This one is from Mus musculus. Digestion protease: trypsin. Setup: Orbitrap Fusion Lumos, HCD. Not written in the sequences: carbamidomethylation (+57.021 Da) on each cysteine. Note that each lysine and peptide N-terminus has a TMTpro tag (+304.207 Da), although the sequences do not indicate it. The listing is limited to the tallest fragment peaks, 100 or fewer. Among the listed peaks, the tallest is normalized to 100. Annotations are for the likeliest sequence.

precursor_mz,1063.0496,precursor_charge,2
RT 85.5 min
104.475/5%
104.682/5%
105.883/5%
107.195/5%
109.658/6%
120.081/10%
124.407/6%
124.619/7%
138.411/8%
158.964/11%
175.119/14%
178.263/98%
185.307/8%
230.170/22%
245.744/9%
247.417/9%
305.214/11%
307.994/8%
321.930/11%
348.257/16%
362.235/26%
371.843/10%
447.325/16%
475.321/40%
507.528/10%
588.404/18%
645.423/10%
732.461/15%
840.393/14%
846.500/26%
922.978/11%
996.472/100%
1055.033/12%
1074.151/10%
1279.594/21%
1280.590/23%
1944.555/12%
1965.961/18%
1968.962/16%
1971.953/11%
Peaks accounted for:
mz,ion
175.119,y1
840.393,y6
996.472,y8
1279.594,y11
362.235,b1
475.321,b2
588.404,b3
645.423,b4
732.461,b5
846.500,b6
447.325,a2
120.081,immonium F
305.214,tag ion
1280.590,y11+i
Match: GLLGSNPADGVAWTCFR - 99%
Elemental formula: C88[13C]7H146N24[15N]2O27S
Calculated mass: 2124.0747 Da
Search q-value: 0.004
Protein's organism: Mus musculus
Observed mass: 2124.085 Da
Order taken from the database: P7-D9, G10-V11, A12-F16